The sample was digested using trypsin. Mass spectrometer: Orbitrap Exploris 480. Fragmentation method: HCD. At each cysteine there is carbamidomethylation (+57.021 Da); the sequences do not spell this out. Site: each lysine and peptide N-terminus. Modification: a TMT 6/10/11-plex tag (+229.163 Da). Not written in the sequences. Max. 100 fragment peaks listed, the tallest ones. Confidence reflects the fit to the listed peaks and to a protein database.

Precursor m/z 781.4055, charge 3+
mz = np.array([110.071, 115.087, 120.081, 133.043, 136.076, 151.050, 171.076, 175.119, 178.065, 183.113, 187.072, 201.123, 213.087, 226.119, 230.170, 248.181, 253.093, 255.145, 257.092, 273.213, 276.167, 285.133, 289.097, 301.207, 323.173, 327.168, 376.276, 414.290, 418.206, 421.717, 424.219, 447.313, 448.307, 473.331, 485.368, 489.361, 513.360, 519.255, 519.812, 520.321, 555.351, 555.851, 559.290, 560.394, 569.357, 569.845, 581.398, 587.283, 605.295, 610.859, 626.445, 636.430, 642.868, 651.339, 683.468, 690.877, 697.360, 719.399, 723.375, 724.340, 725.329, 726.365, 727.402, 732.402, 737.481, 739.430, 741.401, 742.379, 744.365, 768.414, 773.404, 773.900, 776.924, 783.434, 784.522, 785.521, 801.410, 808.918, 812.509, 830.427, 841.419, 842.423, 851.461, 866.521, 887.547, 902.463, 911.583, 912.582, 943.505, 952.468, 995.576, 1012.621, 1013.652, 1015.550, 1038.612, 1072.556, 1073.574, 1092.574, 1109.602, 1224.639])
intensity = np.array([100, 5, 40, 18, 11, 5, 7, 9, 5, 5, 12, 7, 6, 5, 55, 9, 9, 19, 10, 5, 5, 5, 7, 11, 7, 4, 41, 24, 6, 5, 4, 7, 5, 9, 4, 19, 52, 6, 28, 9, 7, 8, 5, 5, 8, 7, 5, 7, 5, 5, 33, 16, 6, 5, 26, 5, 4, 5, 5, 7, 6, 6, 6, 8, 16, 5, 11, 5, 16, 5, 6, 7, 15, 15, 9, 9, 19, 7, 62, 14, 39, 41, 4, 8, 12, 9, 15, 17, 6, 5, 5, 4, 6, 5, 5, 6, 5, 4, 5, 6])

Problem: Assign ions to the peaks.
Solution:
255.15,y2+
418.21,y3+
519.26,y4+
744.37,y6+
841.42,y7+
301.21,b1+
414.29,b2+
513.36,b3+
626.45,b4+
683.47,b5+
812.51,b6+
911.58,b7+
1012.62,b8+
726.37,y6-H2O+
273.21,a1+
485.37,a3+
323.17,QPP internal
327.17,PQT internal
424.22,PPQT internal
587.28,PPQTY internal
724.34,PPQTYH internal
110.07,immonium H
133.04,immonium C(cam)
136.08,immonium Y
230.17,intact tag
842.42,y7+ 13C
912.58,b7+ 13C

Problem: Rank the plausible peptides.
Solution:
1. ALVIGEVTSGGCQPPQTYHV: secure, 99%

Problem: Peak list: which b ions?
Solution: b1, b2, b3, b4, b5, b6, b7 and b8.